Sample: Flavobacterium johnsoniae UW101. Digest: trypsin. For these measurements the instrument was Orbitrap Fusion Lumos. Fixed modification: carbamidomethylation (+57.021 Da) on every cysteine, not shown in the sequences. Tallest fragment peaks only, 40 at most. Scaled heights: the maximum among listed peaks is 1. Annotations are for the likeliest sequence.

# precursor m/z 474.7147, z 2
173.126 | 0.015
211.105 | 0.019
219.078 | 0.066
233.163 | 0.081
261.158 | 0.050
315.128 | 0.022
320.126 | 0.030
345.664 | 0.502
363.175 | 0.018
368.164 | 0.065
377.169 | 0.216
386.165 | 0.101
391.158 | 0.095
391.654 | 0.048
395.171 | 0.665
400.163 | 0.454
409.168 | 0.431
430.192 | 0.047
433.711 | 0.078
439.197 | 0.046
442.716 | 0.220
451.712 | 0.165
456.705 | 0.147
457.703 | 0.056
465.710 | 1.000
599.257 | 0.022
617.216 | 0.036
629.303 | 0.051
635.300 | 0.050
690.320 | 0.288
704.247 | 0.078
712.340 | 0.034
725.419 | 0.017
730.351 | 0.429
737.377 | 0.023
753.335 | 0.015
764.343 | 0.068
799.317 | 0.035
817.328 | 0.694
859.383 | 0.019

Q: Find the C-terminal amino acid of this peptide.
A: That is leucine or isoleucine (L/I).

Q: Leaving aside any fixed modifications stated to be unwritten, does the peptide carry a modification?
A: Yes, the peptide has oxidation on M2.

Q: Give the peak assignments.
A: y5 629.303, y6 +T 730.351, y7²⁺ +M[+15.9949] 439.197, b2 +AM[+15.9949] 219.078, b3 +T 320.126, b5 +CH 617.216, b6 +S 704.247, b7 +L 817.328, b7²⁺ 409.168, y6-H2O 712.340, y7-H2O 859.383, y7-H2O²⁺ 430.192, b7-CH4SO 753.335, b7-H2O 799.317, b7-H2O²⁺ 400.163, precursor-CH4SO²⁺ 442.716, precursor-H2O²⁺ 465.710

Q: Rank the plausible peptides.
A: AM[+15.9949]TCHSLL, 99%

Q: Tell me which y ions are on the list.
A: y5, y6 and y7.

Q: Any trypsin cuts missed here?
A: Zero missed sites.